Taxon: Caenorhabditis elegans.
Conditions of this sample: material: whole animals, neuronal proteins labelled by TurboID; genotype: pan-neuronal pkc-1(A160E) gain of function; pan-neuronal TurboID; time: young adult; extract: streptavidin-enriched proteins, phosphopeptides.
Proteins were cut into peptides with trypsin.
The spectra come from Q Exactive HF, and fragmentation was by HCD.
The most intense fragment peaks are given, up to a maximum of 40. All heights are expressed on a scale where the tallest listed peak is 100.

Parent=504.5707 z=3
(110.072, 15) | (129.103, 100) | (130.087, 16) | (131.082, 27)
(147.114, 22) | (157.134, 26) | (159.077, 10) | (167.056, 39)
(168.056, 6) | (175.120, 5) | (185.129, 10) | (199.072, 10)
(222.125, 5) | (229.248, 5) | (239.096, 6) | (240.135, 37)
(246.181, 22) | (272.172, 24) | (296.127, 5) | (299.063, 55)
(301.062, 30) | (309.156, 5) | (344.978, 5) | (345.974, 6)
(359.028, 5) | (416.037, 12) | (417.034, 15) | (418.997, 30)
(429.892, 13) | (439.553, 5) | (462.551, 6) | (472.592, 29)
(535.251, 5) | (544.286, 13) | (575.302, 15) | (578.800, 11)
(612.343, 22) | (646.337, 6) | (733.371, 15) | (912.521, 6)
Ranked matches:
* EKS(ph)PEKSAAEEVK	very strong
Modified residues: phosphorylation on S3
Theoretical neutral mass: 1510.6916 Da
Mass error: -0.9 ppm
Species: Caenorhabditis elegans
Order taken from the database: E1-S3, P4-K6, A9-E11
Peak annotations:
y1-H2O	129.10
b2-H2O	240.14
y1	147.11
y2	246.18
y1-NH3	130.09
y5	575.30
y7	733.37
y10²⁺	544.29
y11-H3PO4²⁺	578.80
y6	646.34